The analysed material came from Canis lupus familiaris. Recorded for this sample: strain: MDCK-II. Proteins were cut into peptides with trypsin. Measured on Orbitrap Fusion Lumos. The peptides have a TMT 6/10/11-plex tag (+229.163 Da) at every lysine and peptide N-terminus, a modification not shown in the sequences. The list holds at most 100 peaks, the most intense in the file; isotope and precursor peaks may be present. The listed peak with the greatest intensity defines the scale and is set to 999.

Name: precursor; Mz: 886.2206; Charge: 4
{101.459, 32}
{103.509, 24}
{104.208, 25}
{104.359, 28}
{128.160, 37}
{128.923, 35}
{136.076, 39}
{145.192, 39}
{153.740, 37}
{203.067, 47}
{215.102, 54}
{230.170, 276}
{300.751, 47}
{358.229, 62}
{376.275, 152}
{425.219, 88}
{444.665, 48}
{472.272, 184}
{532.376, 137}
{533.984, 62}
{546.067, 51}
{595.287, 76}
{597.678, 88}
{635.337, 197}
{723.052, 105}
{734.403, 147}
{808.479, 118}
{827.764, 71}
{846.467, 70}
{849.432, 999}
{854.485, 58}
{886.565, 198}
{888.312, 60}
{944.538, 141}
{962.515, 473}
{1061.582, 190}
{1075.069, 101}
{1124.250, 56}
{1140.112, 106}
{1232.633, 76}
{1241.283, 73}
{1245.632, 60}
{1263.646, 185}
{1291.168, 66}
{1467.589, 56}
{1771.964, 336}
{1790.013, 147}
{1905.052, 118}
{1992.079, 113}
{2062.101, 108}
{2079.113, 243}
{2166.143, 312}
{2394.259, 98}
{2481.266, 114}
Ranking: {"QNYVDLVSDLSSSDSSSQVKPEADRK": 0.99}
Intensity explained: 75%
Backbone bonds with an ion: 18 of 25
From protein: Enoyl-CoA delta isomerase 2 (ECI2, A0A8C0RGX9)
Species: Canis lupus
Measured neutral mass: 3540.853 Da
Residues the ladder does not order: S17-K20, P21-D24
Labelled peaks:
- 136.076: imm. Y
- 203.067: internal SD
- 215.102: internal VD
- 230.170: intact tag
- 358.229: b1
- 376.275: y1
- 472.272: b2
- 532.376: y2
- 635.337: b3
- 734.403: b4
- 808.479: y10(2+)
- 827.764: y19(3+)
- 849.432: b5
- 944.538: y6
- 962.515: b6
- 1061.582: b7
- 1075.069: y16-17(2+)
- 1140.112: y17(2+)
- 1232.633: y19-17(2+)
- 1245.632: b9-18
- 1263.646: b9
- 1291.168: b20-17(2+)
- 1790.013: y12
- 1905.052: y13
- 1992.079: y14
- 2062.101: y15-17
- 2079.113: y15
- 2166.143: y16
- 2394.259: y18
- 2481.266: y19